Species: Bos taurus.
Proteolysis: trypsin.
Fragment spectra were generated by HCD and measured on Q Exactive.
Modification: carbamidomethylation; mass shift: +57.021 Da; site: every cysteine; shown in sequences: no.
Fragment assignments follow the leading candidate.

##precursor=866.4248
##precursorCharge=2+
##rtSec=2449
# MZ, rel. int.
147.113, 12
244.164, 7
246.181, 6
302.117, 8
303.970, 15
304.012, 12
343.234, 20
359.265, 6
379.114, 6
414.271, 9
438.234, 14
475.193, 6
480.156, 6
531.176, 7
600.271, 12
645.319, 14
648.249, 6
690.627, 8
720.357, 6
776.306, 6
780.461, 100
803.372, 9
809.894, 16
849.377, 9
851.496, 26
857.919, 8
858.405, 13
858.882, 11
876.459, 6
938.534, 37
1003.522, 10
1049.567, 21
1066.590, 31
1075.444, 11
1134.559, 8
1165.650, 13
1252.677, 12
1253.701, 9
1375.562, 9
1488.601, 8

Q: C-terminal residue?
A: K (lysine).

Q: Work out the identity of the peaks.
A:
y1	147.11
y2	246.18
y3	343.23
y4	414.27
y8	780.46
y9	851.50
y10	938.53
y11	1066.59
y12	1165.65
b4	480.16
y11-NH3	1049.57
b3-H2O	302.12
b6-H2O	648.25
b7-H2O	776.31
internal PPTAA	438.23

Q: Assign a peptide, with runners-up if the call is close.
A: TSMCSVQSAPPTAAPVK
ID confidence: almost certain, 99%

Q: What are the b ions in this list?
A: b4.

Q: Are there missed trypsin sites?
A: Missed cleavages: none.